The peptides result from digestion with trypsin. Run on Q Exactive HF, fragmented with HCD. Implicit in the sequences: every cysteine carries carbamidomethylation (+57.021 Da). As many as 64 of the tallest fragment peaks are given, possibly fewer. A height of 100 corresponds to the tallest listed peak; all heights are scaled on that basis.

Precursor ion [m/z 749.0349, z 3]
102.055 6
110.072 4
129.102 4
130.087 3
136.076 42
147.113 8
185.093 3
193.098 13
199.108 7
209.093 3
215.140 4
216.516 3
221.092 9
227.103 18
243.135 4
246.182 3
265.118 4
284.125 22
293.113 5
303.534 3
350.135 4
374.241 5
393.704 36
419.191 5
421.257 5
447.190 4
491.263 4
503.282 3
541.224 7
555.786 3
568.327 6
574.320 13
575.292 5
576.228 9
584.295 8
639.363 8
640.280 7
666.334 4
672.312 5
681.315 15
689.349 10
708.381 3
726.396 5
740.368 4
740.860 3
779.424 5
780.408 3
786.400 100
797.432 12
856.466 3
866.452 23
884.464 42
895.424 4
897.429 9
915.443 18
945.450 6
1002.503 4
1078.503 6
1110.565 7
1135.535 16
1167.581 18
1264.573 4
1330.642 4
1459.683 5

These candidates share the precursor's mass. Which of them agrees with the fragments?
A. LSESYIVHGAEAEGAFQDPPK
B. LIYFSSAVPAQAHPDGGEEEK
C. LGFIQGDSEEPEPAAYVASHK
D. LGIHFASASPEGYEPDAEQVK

Candidate D. b and y ions with a match: 3 for A, 1 for B, 1 for C and 26 for D.

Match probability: 0.99
Ions assigned: 102.055 [immonium E], 110.072 [immonium H], 129.102 [y1-H2O], 130.087 [y1-NH3], 136.076 [immonium Y], 147.113 [y1], 185.093 [internal SP], 193.098 [internal GY-CO], 199.108 [internal PE-CO], 209.093 [internal PE-H2O], 221.092 [internal GY], 227.103 [internal PE], 246.182 [y2], 265.118 [internal YE-CO], 284.125 [internal PEG], 293.113 [internal YE], 350.135 [internal EGY], 374.241 [y3], 393.704 [y7^2], 421.257 [b4], 447.190 [internal PEGY], 491.263 [b10^2], 503.282 [y4], 541.224 [internal PDAEQ], 555.786 [b11^2], 568.327 [b5], 574.320 [y5], 575.292 [b12-H2O^2], 576.228 [internal PEGYE], 584.295 [b12^2], 639.363 [b6], 681.315 [y12^2], 689.349 [y6], 708.381 [b7-H2O], 726.396 [b7], 779.424 [b8-H2O], 786.400 [y7], 797.432 [b8], 856.466 [a9], 866.452 [b9-H2O], 884.464 [b9], 897.429 [y8-H2O], 915.443 [y8], 1078.503 [y9], 1110.565 [b11], 1135.535 [y10], 1167.581 [b12], 1264.573 [y11], 1330.642 [b13], 1459.683 [b14]